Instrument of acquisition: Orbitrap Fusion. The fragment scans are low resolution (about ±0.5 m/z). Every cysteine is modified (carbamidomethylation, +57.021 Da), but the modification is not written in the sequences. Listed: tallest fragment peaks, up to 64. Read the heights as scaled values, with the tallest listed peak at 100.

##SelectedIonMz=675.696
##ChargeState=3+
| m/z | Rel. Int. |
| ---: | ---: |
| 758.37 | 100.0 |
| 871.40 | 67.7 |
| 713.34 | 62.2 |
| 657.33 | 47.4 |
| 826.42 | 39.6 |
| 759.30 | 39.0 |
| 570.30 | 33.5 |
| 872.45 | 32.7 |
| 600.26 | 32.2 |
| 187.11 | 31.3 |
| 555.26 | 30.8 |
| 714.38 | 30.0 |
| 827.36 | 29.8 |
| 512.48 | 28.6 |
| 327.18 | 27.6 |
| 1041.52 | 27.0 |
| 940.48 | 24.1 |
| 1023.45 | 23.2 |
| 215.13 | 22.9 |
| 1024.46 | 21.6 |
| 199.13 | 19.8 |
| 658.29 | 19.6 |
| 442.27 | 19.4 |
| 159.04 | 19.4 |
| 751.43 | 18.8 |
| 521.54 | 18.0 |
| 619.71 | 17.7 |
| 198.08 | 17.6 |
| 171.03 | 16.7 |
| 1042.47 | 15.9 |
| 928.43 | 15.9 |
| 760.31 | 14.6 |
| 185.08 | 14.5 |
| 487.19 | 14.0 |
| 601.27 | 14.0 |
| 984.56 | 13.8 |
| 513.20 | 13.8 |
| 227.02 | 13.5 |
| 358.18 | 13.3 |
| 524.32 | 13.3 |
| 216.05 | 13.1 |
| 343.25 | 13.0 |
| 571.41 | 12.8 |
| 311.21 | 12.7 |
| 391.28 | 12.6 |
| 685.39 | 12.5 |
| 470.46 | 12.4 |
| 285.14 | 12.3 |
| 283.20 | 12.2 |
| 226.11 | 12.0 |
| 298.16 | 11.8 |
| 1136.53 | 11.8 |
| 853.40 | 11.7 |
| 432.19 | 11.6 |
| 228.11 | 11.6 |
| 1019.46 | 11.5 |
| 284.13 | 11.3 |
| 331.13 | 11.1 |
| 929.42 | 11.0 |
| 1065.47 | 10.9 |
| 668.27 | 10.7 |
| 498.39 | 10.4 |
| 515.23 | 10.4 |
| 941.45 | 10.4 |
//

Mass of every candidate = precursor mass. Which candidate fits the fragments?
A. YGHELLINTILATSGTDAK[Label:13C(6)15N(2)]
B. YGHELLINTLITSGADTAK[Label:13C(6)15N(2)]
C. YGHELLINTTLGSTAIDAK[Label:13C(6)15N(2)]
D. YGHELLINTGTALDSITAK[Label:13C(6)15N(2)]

B, namely YGHELLINTLITSGADTAK[Label:13C(6)15N(2)].

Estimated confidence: firm, 99%
What each peak is: 226.11 (y2) | 327.18 (y3) | 358.18 (b3) | 442.27 (y4) | 487.19 (b4) | 512.48 (b9-H2O(2+)) | 513.20 (y5) | 521.54 (b9(2+)) | 570.30 (y6) | 571.41 (y6 isotope) | 600.26 (b5 or y12(2+)) | 657.33 (y7) | 658.29 (y7 isotope) | 713.34 (b6 or y14(2+)) | 758.37 (y8) | 759.30 (y8 isotope) | 826.42 (b7) | 871.40 (y9) | 872.45 (y9 isotope) | 940.48 (b8) | 941.45 (b8 isotope) | 984.56 (y10) | 1041.52 (b9) | 1042.47 (b9 isotope)